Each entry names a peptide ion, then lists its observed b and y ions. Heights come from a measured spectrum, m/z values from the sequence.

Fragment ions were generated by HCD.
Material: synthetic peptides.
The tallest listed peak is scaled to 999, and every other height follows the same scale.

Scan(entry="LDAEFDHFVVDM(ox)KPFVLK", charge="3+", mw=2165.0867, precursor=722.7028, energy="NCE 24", peak_list={147.113: (205, "y1"), 229.118: (780, "b2"), 260.197: (123, "y2"), 300.155: (246, "b3"), 366.244: (27, "y6(2+)"), 429.198: (151, "b4"), 439.762: (630, "y7(2+)"), 488.214: (55, "b8(2+)"), 497.276: (137, "y8(2+)"), 537.748: (41, "b9(2+)"), 546.810: (137, "y9(2+)"), 576.266: (27, "b5"), 596.344: (27, "y10(2+)"), 603.386: (342, "y5"), 644.796: (27, "b11(2+)"), 669.878: (68, "y11(2+)"), 691.293: (41, "b6"), 731.481: (68, "y6"), 738.408: (205, "y12(2+)"), 782.361: (27, "b13(2+)"), 795.921: (260, "y13(2+)"), 828.352: (41, "b7"), 869.455: (616, "y14(2+)"), 878.517: (82, "y7"), 904.422: (14, "b15(2+)"), 933.977: (342, "y15(2+)"), 953.956: (96, "b16(2+)"), 969.495: (999, "y16(2+)"), 975.421: (55, "b8"), 993.544: (123, "y8"), 1010.498: (137, "b17(2+)"), 1027.009: (630, "y17(2+)"), 1074.489: (164, "b9"), 1092.612: (82, "y9"), 1173.557: (110, "b10"), 1191.681: (27, "y10"), 1288.584: (192, "b11"), 1338.749: (14, "y11"), 1435.620: (27, "b12")})

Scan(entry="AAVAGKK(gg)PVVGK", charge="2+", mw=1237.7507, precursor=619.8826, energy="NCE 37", peak_list={143.081: (230, "b2"), 147.113: (130, "y1"), 204.134: (539, "y2"), 242.150: (430, "b3"), 303.203: (330, "y3"), 313.187: (50, "b4"), 370.208: (30, "b5"), 371.235: (50, "y6(2+)"), 402.271: (30, "y4"), 435.282: (70, "y7(2+)"), 463.793: (130, "y8(2+)"), 498.303: (30, "b6"), 499.324: (999, "y5"), 548.846: (110, "y10(2+)"), 584.364: (60, "y11(2+)"), 740.441: (150, "b7"), 741.462: (250, "y6"), 837.494: (20, "b8"), 869.557: (80, "y7"), 926.578: (320, "y8"), 936.562: (40, "b9"), 997.615: (360, "y9"), 1035.631: (50, "b10"), 1096.684: (40, "y10")})

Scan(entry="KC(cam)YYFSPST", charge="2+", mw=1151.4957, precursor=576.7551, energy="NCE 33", peak_list={120.066: (460, "y1"), 207.098: (180, "y2"), 289.133: (100, "b2"), 304.150: (999, "y3"), 381.668: (10, "b5(2+)"), 391.182: (190, "y4"), 425.184: (40, "b6(2+)"), 452.196: (90, "b3"), 517.226: (10, "b8(2+)"), 615.260: (160, "b4"), 762.328: (190, "b5"), 849.360: (380, "b6"), 946.413: (10, "b7"), 1033.445: (40, "b8")})

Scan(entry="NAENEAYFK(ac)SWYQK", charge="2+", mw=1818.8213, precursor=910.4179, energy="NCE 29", peak_list={147.113: (130, "y1"), 186.087: (619, "b2"), 275.171: (220, "y2"), 315.130: (599, "b3"), 429.173: (140, "b4"), 438.235: (470, "y3"), 514.764: (20, "y7(2+)"), 558.215: (290, "b5"), 624.314: (420, "y4"), 629.253: (110, "b6"), 711.346: (819, "y5"), 792.316: (30, "b7"), 881.452: (629, "y6"), 1028.520: (999, "y7"), 1109.490: (30, "b9"), 1191.583: (949, "y8"), 1262.620: (769, "y9"), 1391.663: (270, "y10"), 1505.706: (350, "y11"), 1634.749: (60, "y12")})

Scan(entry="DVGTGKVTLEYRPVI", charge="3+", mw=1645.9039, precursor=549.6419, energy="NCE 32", peak_list={132.102: (100, "y1"), 215.103: (340, "b2"), 272.124: (40, "b3"), 328.223: (80, "y3"), 373.172: (20, "b4"), 445.261: (10, "y7(2+)"), 484.324: (80, "y4"), 545.319: (20, "y9(2+)"), 609.366: (60, "y10(2+)"), 637.877: (130, "y11(2+)"), 647.388: (370, "y5"), 688.401: (70, "y12(2+)"), 716.912: (999, "y13(2+)"), 758.404: (120, "b8"), 776.430: (350, "y6"), 871.488: (20, "b9"), 889.514: (210, "y7"), 990.562: (509, "y8"), 1089.630: (280, "y9")})

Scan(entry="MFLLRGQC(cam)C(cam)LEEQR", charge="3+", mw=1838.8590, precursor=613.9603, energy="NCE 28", peak_list={175.119: (10, "y1"), 279.116: (180, "b2"), 303.178: (60, "y2"), 392.200: (40, "b3"), 432.220: (40, "y3"), 497.708: (20, "y7(2+)"), 561.263: (110, "y4"), 661.385: (20, "b5"), 668.298: (90, "y10(2+)"), 674.347: (70, "y5"), 724.840: (310, "y11(2+)"), 781.382: (999, "y12(2+)"), 834.377: (40, "y6"), 854.917: (529, "y13(2+)"), 994.408: (20, "y7"), 1006.496: (10, "b8"), 1179.488: (10, "y9")})

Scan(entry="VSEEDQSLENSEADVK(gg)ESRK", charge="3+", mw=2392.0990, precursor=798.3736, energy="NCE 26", peak_list={187.108: (260, "b2"), 316.150: (60, "b3"), 381.217: (20, "y5(2+)"), 390.246: (50, "y3"), 430.751: (50, "y6(2+)"), 445.193: (100, "b4"), 488.265: (30, "y7(2+)"), 519.289: (50, "y4"), 523.783: (30, "y8(2+)"), 560.220: (120, "b5"), 588.304: (40, "y9(2+)"), 631.820: (60, "y10(2+)"), 688.278: (50, "b6"), 688.842: (210, "y11(2+)"), 753.363: (470, "y12(2+)"), 761.426: (90, "y5"), 775.310: (40, "b7"), 809.905: (500, "y13(2+)"), 853.421: (999, "y14(2+)"), 860.495: (120, "y6"), 888.395: (30, "b8"), 917.451: (470, "y15(2+)"), 974.964: (929, "y16(2+)"), 1039.485: (749, "y17(2+)"), 1046.559: (100, "y8"), 1104.007: (599, "y18(2+)"), 1147.523: (669, "y19(2+)"), 1175.601: (40, "y9"), 1262.634: (60, "y10")})

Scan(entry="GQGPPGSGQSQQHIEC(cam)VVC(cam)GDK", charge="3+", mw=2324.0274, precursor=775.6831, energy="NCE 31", peak_list={147.113: (67, "y1"), 186.087: (255, "b2"), 243.109: (189, "b3"), 262.140: (44, "y2"), 319.161: (133, "y3"), 339.168: (11, "y6(2+)"), 340.162: (33, "b4"), 437.214: (22, "b5"), 479.192: (377, "y4"), 540.247: (11, "y9(2+)"), 578.260: (178, "y5"), 581.268: (22, "b7"), 608.776: (44, "y10(2+)"), 623.782: (33, "b13(2+)"), 677.329: (55, "y6"), 736.835: (22, "y12(2+)"), 780.351: (78, "y13(2+)"), 837.359: (144, "y7"), 872.891: (133, "y15(2+)"), 874.394: (22, "b17(2+)"), 916.407: (122, "y16(2+)"), 944.917: (244, "y17(2+)"), 966.402: (266, "y8"), 993.444: (999, "y18(2+)"), 1041.970: (189, "y19(2+)"), 1070.481: (155, "y20(2+)"), 1079.486: (144, "y9"), 1216.545: (111, "y10"), 1344.604: (44, "y11"), 1472.662: (11, "y12"), 1559.694: (22, "y13"), 1744.774: (11, "y15")})

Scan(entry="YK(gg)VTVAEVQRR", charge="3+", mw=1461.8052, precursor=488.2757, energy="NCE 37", peak_list={136.074: (529, "immonium Y"), 175.119: (170, "y1"), 279.677: (70, "y4(2+)"), 344.198: (20, "y5(2+)"), 379.717: (60, "y6(2+)"), 406.208: (20, "b2"), 429.251: (100, "y7(2+)"), 459.279: (30, "y3"), 479.775: (450, "y8(2+)"), 505.277: (20, "b3"), 529.309: (999, "y9(2+)"), 558.347: (30, "y4"), 650.378: (210, "y10(2+)"), 687.390: (30, "y5"), 758.427: (60, "y6"), 857.495: (30, "y7"), 958.543: (50, "y8")})

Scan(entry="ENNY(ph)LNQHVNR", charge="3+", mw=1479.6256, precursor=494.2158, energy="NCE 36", peak_list={175.119: (390, "y1"), 244.093: (80, "b2"), 263.148: (160, "y4(2+)"), 289.162: (599, "y2"), 384.199: (450, "y6(2+)"), 388.230: (849, "y3"), 440.741: (260, "y7(2+)"), 525.289: (999, "y4"), 562.256: (200, "y8(2+)"), 619.277: (90, "y9(2+)"), 653.348: (290, "y5"), 767.391: (490, "y6"), 880.475: (220, "y7"), 1123.504: (30, "y8")})